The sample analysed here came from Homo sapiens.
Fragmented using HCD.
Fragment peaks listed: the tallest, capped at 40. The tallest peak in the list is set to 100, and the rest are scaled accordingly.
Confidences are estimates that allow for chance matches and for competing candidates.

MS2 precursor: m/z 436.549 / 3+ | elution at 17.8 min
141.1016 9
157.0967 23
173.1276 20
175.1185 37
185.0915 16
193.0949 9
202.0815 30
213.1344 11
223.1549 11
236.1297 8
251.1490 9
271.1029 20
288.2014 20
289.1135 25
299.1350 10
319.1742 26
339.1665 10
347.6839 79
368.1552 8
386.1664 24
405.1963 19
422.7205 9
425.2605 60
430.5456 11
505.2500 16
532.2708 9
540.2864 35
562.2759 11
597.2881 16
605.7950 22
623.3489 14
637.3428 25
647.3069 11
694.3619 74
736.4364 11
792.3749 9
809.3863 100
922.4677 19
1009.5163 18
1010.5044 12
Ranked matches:
1) PSNSIDGPDHLR	99%
Mods: none
Formula: C54H86N18O20
Monoisotopic mass: 1306.6266 Da
Intensity explained: 87%
Bond coverage: 11 of 11
Protein match: Trafficking protein particle complex subunit 8 (TRAPPC8, Q9Y2L5)
Residues: 308-319
Measured neutral mass: 1306.625 Da
Assignments:
  175.1185 y1
  288.2014 y2
  425.2605 y3
  213.1344 y3²⁺
  540.2864 y4
  637.3428 y5
  319.1742 y5²⁺
  694.3619 y6
  347.6839 y6²⁺
  809.3863 y7
  405.1963 y7²⁺
  922.4677 y8
  1009.5163 y9
  505.2500 y9²⁺
  562.2759 y10²⁺
  605.7950 y11²⁺
  185.0915 b2
  299.1350 b3
  386.1664 b4
  339.1665 y6-NH3²⁺
  597.2881 y11-NH3²⁺
  368.1552 b4-H2O
  157.0967 a2
  430.5456 precursor-H2O³⁺
  202.0815 int. SN
  223.1549 int. HL-CO
  251.1490 int. HL
  271.1029 int. SNS-H2O
  289.1135 int. SNS